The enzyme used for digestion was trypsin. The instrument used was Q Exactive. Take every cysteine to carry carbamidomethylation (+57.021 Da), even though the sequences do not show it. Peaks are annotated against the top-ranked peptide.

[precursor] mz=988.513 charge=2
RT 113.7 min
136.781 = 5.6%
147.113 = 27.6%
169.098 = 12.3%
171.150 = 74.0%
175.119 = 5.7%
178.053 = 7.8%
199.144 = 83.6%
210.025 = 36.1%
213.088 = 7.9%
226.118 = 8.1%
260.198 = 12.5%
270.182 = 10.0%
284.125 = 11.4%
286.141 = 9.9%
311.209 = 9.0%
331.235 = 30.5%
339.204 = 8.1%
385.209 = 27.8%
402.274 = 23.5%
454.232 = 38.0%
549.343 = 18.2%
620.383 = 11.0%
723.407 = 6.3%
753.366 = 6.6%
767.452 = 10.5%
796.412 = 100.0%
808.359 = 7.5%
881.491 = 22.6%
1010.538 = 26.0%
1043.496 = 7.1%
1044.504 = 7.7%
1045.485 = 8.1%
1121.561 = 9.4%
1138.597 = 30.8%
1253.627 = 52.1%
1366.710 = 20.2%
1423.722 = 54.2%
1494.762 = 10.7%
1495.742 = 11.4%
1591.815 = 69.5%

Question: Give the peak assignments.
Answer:
* 796.412 = y15++
* 199.144 = b2+
* 171.150 = a2+
* 1591.815 = y15+
* 1423.722 = y13+
* 1253.627 = y11+
* 454.232 = internal-PAGLD
* 1138.597 = y10+
* 331.235 = y3+
* 385.209 = b4+
* 147.113 = y1+
* 1010.538 = y9+
* 402.274 = y4+
* 881.491 = y8+
* 1366.710 = y12+
* 549.343 = y5+
* 260.198 = y2+
* 169.098 = internal-PA
* 284.125 = internal-ADP
* 620.383 = y6+
* 1494.762 = y14+
* 767.452 = y7+
* 270.182 = b3+
* 286.141 = internal-VAD
* 1121.561 = y10-NH3+
* 339.204 = internal-PAGL
* 226.118 = internal-PAG
* 213.088 = internal-DP
* 723.407 = b8+

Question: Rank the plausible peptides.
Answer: VVADPAGLDQENFAFAAIK 99%

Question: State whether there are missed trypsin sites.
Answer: Zero.